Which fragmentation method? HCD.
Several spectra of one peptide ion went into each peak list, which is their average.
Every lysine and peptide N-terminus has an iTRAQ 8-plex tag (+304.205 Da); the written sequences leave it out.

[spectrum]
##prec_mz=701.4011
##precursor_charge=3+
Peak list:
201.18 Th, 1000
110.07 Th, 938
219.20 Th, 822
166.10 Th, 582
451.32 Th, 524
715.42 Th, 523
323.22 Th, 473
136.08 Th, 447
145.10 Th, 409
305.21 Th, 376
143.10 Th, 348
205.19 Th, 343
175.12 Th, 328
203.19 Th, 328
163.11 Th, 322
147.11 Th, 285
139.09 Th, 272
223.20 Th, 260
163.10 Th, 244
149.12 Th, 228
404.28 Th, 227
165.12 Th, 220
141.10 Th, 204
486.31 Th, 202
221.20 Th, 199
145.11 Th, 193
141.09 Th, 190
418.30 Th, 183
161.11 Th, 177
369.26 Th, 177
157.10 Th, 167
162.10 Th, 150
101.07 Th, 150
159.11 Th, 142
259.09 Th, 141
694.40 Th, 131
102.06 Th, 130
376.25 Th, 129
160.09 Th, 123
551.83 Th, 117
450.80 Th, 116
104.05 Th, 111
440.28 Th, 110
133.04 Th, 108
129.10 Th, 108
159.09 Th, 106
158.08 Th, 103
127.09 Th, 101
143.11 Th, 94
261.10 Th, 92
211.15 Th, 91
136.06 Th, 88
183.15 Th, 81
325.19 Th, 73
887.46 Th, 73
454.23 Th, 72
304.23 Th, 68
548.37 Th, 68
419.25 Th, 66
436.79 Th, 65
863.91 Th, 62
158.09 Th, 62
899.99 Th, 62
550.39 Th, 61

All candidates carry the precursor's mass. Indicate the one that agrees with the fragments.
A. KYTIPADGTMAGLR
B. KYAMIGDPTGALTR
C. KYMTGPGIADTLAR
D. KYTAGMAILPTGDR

B fits best. The counts of b and y ions that match are 3 for A, 8 for B, 3 for C and 3 for D.

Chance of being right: 99%
Fragment matches:
- 175.12: y1
- 715.42: y7
- 887.46: y9
- 369.26: b1^2
- 450.80: b2^2
- 486.31: b3^2
- 551.83: b4^2
- 694.40: b7^2
- 158.09: y1-NH3
- 104.05: Imm-M
- 136.08: Imm-Y
- 305.21: whole tag